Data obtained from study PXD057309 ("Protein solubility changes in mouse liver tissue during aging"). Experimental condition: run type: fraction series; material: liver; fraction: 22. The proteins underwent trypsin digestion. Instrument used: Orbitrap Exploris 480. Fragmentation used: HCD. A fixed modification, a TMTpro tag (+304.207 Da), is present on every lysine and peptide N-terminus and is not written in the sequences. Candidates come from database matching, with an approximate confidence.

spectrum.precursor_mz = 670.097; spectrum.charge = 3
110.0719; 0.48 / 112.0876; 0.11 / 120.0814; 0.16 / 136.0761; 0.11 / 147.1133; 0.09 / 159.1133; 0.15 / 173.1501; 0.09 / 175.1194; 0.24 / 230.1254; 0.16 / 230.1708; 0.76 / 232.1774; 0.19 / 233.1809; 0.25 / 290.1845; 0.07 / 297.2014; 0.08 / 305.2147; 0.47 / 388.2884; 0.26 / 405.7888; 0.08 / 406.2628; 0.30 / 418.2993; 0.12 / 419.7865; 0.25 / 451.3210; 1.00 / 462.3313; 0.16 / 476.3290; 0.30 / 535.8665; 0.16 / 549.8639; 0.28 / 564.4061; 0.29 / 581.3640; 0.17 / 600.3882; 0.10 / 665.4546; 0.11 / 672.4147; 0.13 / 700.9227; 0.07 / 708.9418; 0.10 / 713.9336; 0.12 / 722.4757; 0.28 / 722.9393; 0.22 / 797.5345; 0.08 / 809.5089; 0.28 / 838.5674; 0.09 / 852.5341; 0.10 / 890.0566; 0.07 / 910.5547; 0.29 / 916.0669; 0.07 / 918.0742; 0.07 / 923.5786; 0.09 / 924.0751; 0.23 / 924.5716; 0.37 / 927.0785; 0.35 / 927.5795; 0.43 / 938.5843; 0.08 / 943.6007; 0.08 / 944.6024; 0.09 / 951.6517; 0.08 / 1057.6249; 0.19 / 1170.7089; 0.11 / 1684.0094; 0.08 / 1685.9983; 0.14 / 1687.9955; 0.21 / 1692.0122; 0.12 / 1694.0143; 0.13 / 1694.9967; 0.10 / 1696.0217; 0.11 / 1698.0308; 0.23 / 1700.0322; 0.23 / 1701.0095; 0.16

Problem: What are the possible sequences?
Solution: TKLFTSGTIK, firm

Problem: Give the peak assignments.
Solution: imm. F (120.0814) | tag ion (305.2147) | b1 (406.2628) | b2^2 (419.7865) | y1 (451.3210) | b3^2 (476.3290) | b4^2 (549.8639) | y2 (564.4061) | b5^2 (600.3882) | y3 (665.4546) | b7^2 (672.4147) | b8-18^2 (713.9336) | y4 (722.4757) | b8^2 (722.9393) | y5 (809.5089) | b2 (838.5674) | y6 (910.5547) | b3 (951.6517) | y7 (1057.6249) | y8 (1170.7089)

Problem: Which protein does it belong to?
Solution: 1-acyl-sn-glycerol-3-phosphate acyltransferase beta (Agpat2, Q8K3K7), residues 215 to 224.